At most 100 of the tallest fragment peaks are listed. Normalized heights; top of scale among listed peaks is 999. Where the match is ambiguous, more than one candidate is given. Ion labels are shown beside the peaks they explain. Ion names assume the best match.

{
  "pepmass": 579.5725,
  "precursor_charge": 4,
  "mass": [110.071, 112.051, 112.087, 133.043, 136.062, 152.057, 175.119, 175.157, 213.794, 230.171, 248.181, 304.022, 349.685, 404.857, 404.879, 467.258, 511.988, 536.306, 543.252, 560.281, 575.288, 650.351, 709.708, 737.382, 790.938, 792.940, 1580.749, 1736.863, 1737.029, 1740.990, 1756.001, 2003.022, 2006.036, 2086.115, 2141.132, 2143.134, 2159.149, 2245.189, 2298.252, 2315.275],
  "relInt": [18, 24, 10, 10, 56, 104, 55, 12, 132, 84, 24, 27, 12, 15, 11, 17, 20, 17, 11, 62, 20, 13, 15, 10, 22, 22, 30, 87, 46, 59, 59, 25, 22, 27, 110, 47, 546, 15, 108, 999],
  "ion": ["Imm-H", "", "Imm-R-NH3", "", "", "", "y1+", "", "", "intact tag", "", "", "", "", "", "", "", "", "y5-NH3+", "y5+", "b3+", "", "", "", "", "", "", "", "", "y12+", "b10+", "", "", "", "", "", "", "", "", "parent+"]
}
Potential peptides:
1. [TMT6plex]-TEDK[TMT6plex]NSAGHK[TMT6plex]PSSNR, tentative
Neutral mass: 2314.261 Da

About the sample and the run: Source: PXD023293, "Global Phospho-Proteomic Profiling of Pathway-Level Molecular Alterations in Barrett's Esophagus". This one is from Homo sapiens. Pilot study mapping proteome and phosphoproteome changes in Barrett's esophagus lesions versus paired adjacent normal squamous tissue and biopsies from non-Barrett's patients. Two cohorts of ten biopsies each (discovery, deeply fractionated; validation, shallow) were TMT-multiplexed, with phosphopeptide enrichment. Sample conditions: material: esophageal biopsy; multiplexed: Barrett's esophagus, paired adjacent normal and non-Barrett's control biopsies. The peptides come from proteins digested with trypsin. Instrument: Q Exactive HF-X. The peak lists were processed by MaxQuant, which moves fragments of known charge to their 1+ m/z.